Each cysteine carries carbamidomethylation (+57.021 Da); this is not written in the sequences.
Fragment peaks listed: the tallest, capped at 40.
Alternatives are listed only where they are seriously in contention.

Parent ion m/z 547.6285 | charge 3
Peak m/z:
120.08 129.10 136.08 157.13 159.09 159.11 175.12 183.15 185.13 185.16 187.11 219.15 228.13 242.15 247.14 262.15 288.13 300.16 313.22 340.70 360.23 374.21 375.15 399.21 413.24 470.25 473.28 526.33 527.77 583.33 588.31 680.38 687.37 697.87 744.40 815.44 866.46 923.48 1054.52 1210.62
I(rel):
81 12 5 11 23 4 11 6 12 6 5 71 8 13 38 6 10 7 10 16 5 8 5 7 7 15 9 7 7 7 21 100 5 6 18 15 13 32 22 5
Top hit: FVLAGVMGWPIAHSR
Match probability: 99%
PTMs: none | Formula: C77H117N21O17S | Error: -1.2 ppm | Explained intensity: 77% | Order not shown by the fragments: F1-V2, G5-V6
Peaks accounted for: 120.08 immonium F; 157.13 internal LA-CO; 159.09 immonium W; 175.12 y1; 185.13 internal LA; 219.15 a2; 228.13 internal AGV; 242.15 internal LAG; 247.14 b2; 262.15 y2; 340.70 y6++; 360.23 b3; 375.15 internal MGW; 399.21 y3; 470.25 y4; 527.77 y9++; 583.33 y5; 680.38 y6; 697.87 y13++; 866.46 y7; 923.48 y8; 1054.52 y9; 1210.62 y11

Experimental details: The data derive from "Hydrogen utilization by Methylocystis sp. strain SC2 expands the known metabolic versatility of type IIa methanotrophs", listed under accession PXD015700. Derived from Methylocystis hydrogenophila. Sample conditions: strain: SC2; material: cells. Protease for the digest: trypsin. Instrument used: Q Exactive.